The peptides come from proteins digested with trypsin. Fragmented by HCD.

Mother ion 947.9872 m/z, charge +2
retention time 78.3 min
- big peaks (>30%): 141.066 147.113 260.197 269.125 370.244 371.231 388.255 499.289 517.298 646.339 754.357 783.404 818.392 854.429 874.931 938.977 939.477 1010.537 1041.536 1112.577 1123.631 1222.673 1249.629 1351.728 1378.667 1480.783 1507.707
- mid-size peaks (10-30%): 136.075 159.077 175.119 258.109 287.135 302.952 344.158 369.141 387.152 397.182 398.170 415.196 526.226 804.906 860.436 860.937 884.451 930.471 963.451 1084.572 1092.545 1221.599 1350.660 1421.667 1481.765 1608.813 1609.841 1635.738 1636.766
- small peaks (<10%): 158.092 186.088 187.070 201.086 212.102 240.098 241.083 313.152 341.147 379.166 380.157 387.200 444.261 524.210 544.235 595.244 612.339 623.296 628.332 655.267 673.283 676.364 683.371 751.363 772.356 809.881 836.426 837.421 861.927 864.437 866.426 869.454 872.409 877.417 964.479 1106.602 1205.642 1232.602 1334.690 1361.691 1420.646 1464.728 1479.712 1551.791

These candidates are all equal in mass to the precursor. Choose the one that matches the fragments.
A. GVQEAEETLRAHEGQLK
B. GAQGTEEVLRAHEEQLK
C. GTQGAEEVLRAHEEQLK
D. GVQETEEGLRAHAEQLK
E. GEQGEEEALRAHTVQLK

C - GTQGAEEVLRAHEEQLK. Matched fragment ions of the b and y series: 8 for A, 25 for B, 31 for C, 10 for D and 8 for E.

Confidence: high, 99%
Identified fragments: 147.113 (y1 +K) | 260.197 (y2 +L) | 388.255 (y3 +Q) | 517.298 (y4 +E) | 646.339 (y5 +E) | 783.404 (y6 +H) | 854.429 (y7 +A) | 1010.537 (y8 +R) | 1123.631 (y9 +L) | 1222.673 (y10 +V) | 1351.728 (y11 +E) | 676.364 (y11^2+) | 1480.783 (y12 +E) | 1551.791 (y13 +A) | 1608.813 (y14 +G) | 804.906 (y14^2+) | 159.077 (b2 +GT) | 287.135 (b3 +Q) | 344.158 (b4 +G) | 415.196 (b5 +A) | 544.235 (b6 +E) | 673.283 (b7 +E) | 772.356 (b8 +V) | 1041.536 (b10 +LR) | 1112.577 (b11 +A) | 1249.629 (b12 +H) | 1378.667 (b13 +E) | 1507.707 (b14 +E) | 754.357 (b14^2+) | 818.392 (b15^2+ +Q) | 874.931 (b16^2+ +L) | 370.244 (y3-H2O) | 371.231 (y3-NH3) | 499.289 (y4-H2O) | 628.332 (y5-H2O) | 836.426 (y7-H2O) | 837.421 (y7-NH3) | 1106.602 (y9-NH3) | 1205.642 (y10-NH3) | 1334.690 (y11-NH3) | 860.436 (y15-NH3^2+) | 141.066 (b2-H2O) | 269.125 (b3-H2O) | 397.182 (b5-H2O) | 398.170 (b5-NH3) | 526.226 (b6-H2O) | 655.267 (b7-H2O) | 1232.602 (b12-NH3) | 809.881 (b15-NH3^2+) | 866.426 (b16-NH3^2+) | 387.200 (a5) | 1084.572 (a11) | 1479.712 (a14) | 938.977 (precursor-H2O^2+) | 939.477 (precursor-NH3^2+) | 158.092 (internal-QG-CO) | 186.088 (internal-QG) | 201.086 (internal-AE) | 240.098 (internal-EQ-H2O) | 258.109 (internal-EQ) | 369.141 (internal-EEQ-H2O) | 387.152 (internal-EEQ) | 524.210 (internal-HEEQ) | 860.937 (y15-NH3^2+ isotope)